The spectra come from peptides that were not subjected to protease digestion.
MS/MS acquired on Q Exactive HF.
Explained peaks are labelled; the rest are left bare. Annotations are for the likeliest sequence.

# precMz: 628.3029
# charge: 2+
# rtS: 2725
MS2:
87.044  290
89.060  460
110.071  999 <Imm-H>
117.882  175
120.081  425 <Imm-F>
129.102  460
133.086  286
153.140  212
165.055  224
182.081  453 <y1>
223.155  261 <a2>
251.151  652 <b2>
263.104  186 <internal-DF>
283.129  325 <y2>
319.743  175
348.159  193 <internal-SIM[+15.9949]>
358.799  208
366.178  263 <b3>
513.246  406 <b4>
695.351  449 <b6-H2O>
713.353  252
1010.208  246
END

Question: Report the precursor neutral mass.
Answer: Computed: 1254.591 Da. Method: (m/z − 1.00728) × 2.

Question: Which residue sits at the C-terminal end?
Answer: Tyrosine (Y)

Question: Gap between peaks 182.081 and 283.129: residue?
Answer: Observed difference: 101.048. Matching residue: threonine (T). Residue mass: 101.048.

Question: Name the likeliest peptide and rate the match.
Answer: HLDFISIM[+15.9949]TY (confidence 99%)

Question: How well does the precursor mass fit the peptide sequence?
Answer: The calculated value is m/z 628.3050, and the resulting error is -3.4 ppm.

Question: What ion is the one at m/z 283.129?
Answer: You are looking at y2 at m/z 283.129, which corresponds to the last 2 residues (TY), charge 1+.

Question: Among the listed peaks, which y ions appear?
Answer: y1 and y2.